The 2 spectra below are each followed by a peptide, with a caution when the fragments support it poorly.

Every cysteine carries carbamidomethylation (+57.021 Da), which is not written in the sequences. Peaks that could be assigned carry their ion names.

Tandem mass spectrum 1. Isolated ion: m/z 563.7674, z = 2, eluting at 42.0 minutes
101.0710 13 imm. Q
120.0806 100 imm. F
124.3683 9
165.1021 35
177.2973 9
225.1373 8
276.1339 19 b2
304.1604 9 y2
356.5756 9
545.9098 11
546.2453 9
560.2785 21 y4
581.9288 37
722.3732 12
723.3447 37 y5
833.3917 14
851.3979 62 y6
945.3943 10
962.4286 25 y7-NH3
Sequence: FQQYQQQ(+0.98)R
Probability correct: 75%
Also possible: FQQYQ(+0.98)QQR (10%); FQQYQQ(+0.98)QR (10%)
Protein match: Rhomboid protein 1, mitochondrial (PCP1, P53259) | Protein positions: 94-101

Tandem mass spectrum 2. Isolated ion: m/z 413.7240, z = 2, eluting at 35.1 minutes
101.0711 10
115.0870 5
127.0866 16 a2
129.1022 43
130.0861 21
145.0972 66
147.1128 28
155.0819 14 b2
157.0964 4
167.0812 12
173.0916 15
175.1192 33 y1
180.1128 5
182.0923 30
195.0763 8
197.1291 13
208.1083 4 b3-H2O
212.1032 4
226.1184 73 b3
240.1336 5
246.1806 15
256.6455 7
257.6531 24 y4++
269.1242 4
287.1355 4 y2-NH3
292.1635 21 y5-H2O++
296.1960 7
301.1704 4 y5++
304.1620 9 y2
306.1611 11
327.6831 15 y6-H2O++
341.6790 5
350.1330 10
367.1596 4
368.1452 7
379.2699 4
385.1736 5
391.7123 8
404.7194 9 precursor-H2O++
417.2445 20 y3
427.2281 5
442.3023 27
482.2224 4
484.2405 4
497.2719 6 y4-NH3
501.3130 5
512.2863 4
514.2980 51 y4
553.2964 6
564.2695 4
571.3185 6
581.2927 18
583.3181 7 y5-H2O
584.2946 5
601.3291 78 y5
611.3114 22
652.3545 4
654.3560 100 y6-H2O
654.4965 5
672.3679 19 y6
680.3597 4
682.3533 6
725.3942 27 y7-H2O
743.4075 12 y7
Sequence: T(-18.01)AASPIER
Probability correct: 35%
Also possible: anything else (65%)

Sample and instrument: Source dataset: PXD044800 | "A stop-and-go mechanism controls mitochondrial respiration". Source organism: Saccharomyces cerevisiae. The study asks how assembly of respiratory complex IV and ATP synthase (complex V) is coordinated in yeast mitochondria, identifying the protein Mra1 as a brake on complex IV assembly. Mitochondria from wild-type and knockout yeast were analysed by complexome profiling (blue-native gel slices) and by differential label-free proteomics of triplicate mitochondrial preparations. The proteins had been digested by trypsin. Measurements were performed with Orbitrap Exploris 480 as the instrument.